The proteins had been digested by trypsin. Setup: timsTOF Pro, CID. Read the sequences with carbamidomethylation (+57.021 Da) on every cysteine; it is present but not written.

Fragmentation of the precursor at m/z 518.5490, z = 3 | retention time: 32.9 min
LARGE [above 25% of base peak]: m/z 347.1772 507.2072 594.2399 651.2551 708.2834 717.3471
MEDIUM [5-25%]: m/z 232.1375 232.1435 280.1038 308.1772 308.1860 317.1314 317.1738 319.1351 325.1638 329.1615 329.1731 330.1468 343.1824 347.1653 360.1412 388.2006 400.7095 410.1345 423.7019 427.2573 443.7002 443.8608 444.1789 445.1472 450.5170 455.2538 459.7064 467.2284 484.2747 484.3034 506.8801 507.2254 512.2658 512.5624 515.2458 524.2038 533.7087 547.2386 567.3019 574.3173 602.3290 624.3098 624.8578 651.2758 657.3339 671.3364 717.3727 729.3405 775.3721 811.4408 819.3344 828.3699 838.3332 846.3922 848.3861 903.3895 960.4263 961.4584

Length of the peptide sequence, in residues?
14 amino acid residues.

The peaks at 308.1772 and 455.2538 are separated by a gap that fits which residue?
The spacing comes out at 147.0766. That corresponds to phenylalanine (F), residue mass 147.0684.

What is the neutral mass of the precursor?
Computed: 1552.625 Da. Method: (m/z − 1.00728) × 3.

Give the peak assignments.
[(232.14, "y2 +GR"), (347.17, "y3 +N[Deamidated]"), (507.21, "y4 +C"), (594.24, "y5 +S"), (651.26, "y6 +G"), (708.28, "y7 +G"), (308.18, "b3 +GIH"), (455.25, "b4 +F"), (602.33, "b5 +F"), (717.35, "b6 +D"), (846.39, "b7 +E"), (423.70, "b7^2"), (960.43, "b9 +GG"), (329.16, "y3-18"), (330.15, "y3-17"), (317.13, "y6-18^2"), (828.37, "b7-18"), (512.56, "p-18^3"), (547.24, "int(HFFD)")]

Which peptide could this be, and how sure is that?
1. GIHFFDEGGSCN[Deamidated]GR (99%)

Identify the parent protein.
Uncharacterized protein T24C20_80 (T24C20_80, Q9STR8), residues 1139 to 1152 (not unique: other genes encoding it, 6).